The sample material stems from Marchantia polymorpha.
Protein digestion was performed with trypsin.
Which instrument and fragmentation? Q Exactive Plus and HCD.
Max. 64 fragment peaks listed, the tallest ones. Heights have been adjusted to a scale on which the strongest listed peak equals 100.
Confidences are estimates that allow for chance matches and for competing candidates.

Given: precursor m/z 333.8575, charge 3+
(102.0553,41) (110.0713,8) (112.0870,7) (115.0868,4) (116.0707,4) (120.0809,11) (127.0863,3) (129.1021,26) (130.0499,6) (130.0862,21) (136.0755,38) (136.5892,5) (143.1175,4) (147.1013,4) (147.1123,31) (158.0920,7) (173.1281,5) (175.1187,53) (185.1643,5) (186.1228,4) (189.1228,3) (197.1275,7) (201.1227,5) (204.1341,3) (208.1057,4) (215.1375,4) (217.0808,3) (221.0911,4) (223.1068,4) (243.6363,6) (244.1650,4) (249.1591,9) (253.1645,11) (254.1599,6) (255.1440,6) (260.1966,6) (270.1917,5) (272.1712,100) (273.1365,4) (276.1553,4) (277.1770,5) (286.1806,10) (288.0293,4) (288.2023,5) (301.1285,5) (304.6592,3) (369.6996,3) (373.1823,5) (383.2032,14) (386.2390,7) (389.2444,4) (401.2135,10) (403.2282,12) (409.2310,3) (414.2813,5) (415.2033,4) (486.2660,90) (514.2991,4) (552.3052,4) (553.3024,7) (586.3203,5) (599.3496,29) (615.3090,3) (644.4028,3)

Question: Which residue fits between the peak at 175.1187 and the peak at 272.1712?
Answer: Subtraction gives 97.0525, which matches the residue mass of proline (P) (97.0528).

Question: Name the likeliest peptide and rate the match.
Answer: LRTDLEPR [0.99]

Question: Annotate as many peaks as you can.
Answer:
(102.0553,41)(immonium E) (110.0713,8)(unknown) (112.0870,7)(immonium R-17) (115.0868,4)(unknown) (116.0707,4)(unknown) (120.0809,11)(unknown) (127.0863,3)(b2-17(2+)) (129.1021,26)(unknown) (130.0499,6)(unknown) (130.0862,21)(unknown) (136.0755,38)(unknown) (136.5892,5)(y2(2+)) (143.1175,4)(unknown) (147.1013,4)(unknown) (147.1123,31)(unknown) (158.0920,7)(y1-17) (173.1281,5)(unknown) (175.1187,53)(y1) (185.1643,5)(unknown) (186.1228,4)(b3(2+)) (189.1228,3)(unknown) (197.1275,7)(unknown) (201.1227,5)(unknown) (204.1341,3)(unknown) (208.1057,4)(unknown) (215.1375,4)(unknown) (217.0808,3)(internal TD) (221.0911,4)(unknown) (223.1068,4)(unknown) (243.6363,6)(b4(2+)) (244.1650,4)(unknown) (249.1591,9)(unknown) (253.1645,11)(b2-17) (254.1599,6)(y2-18) (255.1440,6)(y2-17) (260.1966,6)(unknown) (270.1917,5)(b2) (272.1712,100)(y2) (273.1365,4)(unknown) (276.1553,4)(unknown) (277.1770,5)(unknown) (286.1806,10)(unknown) (288.0293,4)(unknown) (288.2023,5)(unknown) (301.1285,5)(unknown) (304.6592,3)(unknown) (369.6996,3)(unknown) (373.1823,5)(internal RTD) (383.2032,14)(y3-18) (386.2390,7)(unknown) (389.2444,4)(unknown) (401.2135,10)(y3) (403.2282,12)(unknown) (409.2310,3)(unknown) (414.2813,5)(unknown) (415.2033,4)(unknown) (486.2660,90)(b4) (514.2991,4)(y4) (552.3052,4)(unknown) (553.3024,7)(unknown) (586.3203,5)(unknown) (599.3496,29)(b5) (615.3090,3)(unknown) (644.4028,3)(unknown)